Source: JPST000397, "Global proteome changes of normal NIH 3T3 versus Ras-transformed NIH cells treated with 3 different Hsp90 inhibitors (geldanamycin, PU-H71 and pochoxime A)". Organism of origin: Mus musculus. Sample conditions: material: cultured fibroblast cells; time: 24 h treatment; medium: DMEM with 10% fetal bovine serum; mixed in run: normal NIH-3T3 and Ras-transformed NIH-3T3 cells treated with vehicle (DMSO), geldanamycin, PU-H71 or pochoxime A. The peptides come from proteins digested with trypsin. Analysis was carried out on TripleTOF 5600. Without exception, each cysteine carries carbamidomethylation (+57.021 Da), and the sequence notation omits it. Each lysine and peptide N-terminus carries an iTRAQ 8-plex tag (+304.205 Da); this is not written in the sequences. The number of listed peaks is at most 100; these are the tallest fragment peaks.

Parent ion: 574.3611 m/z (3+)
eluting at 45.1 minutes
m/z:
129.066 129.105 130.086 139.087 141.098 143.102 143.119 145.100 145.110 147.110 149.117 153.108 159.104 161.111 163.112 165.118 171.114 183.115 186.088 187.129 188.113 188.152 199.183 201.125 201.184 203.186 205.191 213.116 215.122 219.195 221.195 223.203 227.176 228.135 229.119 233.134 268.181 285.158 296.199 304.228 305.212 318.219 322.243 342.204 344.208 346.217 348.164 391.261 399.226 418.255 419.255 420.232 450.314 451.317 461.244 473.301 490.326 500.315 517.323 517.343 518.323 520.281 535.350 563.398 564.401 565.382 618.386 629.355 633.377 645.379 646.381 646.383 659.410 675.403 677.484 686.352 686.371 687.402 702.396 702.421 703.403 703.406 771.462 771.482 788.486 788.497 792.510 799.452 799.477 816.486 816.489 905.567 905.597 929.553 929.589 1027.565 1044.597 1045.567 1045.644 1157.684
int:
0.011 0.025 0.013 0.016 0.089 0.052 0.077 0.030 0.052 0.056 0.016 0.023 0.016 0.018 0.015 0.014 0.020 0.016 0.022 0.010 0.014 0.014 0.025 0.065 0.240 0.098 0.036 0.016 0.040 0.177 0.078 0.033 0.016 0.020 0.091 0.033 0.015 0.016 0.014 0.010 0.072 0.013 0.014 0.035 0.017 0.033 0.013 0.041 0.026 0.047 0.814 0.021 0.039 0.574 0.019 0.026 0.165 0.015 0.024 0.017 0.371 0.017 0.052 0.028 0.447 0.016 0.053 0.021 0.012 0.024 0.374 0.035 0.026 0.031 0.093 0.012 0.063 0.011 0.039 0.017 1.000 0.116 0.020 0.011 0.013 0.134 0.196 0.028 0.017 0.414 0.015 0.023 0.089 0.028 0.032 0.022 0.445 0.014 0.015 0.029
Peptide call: NVQGIIDILK, very high
Molecular formula: C64[13C]14H137N19[15N]2O21
Precursor error: -5.4 ppm
Share of listed intensity explained: 61%
Backbone bonds with an ion: 9 of 9
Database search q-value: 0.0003
Species: Mus musculus
Observed mass: 1720.061 Da
Residues whose order the peaks leave open: none
Assignments: 143.119 -> internal GI-CO, 171.114 -> internal GI, 186.088 -> internal QG, 201.125 -> internal ID-CO, 227.176 -> internal II, 228.135 -> internal VQ, 229.119 -> internal ID, 285.158 -> internal VQG, 305.212 -> tag ion, 342.204 -> internal IID, 391.261 -> a1, 399.226 -> internal GIID, 419.255 -> b1, 451.317 -> y1, 490.326 -> a2, 500.315 -> b2-H2O, 518.323 -> b2, 564.401 -> y2, 618.386 -> a3, 629.355 -> b3-NH3, 646.383 -> b3, 677.484 -> y3, 686.371 -> b4-NH3, 703.403 -> b4, 788.486 -> a5, 792.510 -> y4, 816.489 -> b5, 905.597 -> y5, 1027.565 -> b7-NH3, 1044.597 -> b7, 1157.684 -> b8